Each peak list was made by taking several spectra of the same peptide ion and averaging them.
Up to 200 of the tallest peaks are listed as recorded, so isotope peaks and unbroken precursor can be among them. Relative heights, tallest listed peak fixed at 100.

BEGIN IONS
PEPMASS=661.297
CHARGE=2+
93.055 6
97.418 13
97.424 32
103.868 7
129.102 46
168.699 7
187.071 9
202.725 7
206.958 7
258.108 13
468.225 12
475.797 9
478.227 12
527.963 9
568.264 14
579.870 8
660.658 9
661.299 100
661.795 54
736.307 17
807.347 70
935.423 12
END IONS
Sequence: ADAEKAEETSN(deam)R (0.99)
Modifications: deamidation on N11 | Matched intensity: 64% | Backbone bonds with an ion: 6 of 11 | From protein: Protein YdgH (ydgH, P76177) | Position in protein: 91-102 | Taxon: Escherichia coli | Residues the ladder does not order: A1-D2, T9-R12
Peak identities: {"478.227": "y4", "736.307": "y6", "807.347": "y7", "468.225": "y8^2", "568.264": "y10^2", "187.071": "b2", "258.108": "b3", "661.299": "precursor^2", "661.795": "precursor^2+i"}

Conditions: This one is from Escherichia coli. Method used for fragmentation: HCD.